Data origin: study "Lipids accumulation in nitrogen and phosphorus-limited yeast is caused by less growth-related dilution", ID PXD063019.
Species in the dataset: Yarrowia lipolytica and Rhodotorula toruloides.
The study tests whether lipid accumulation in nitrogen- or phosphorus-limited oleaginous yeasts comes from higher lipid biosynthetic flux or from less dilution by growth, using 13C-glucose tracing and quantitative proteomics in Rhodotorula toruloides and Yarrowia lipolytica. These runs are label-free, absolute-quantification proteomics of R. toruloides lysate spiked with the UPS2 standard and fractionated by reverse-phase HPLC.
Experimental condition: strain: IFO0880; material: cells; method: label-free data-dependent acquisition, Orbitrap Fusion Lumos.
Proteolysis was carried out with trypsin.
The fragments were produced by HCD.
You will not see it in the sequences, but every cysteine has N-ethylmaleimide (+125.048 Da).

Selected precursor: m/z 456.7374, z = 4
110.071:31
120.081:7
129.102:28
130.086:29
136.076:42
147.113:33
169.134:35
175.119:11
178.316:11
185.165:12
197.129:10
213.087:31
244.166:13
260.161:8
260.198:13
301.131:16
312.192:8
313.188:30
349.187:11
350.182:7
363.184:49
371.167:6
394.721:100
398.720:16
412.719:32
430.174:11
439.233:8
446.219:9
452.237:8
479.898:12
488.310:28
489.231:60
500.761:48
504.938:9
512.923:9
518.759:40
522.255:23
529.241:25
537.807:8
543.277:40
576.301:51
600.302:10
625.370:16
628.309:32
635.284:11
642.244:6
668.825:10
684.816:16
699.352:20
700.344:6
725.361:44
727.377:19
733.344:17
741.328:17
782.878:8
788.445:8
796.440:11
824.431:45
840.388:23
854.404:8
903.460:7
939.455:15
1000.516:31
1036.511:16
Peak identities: y1 147.113, y2 260.198, y4 488.310, y5 625.370, y5^2+ 313.188, y6^2+ 394.721, y7 903.460, y7^2+ 452.237, y8 1000.516, y8^2+ 500.761, y12^3+ 504.938, y13^3+ 543.277, y14^3+ 576.301, b2 197.129, b6 725.361, b6^2+ 363.184, b7 824.431, b7^2+ 412.719, b9 1036.511, b9^2+ 518.759, b11^2+ 668.825, b11^3+ 446.219, b12^2+ 733.344, b12^3+ 489.231, b13^2+ 782.878, b13^3+ 522.255, y1-H2O 129.102, y1-NH3 130.086, a2 169.134, a7 796.440, int(PD) 213.087, int(YH) 301.131, int(YHE) 430.174, int(DREQ) 529.241, int(PDYHEV) 741.328, imm(H) 110.071, imm(Y) 136.076
Best match: PVDREQVPDYHEVIK
Reliability: 99%
Mods: none | Monoisotopic mass: 1822.9214 Da | Mass error: -0.5 ppm | Explained intensity: 77% | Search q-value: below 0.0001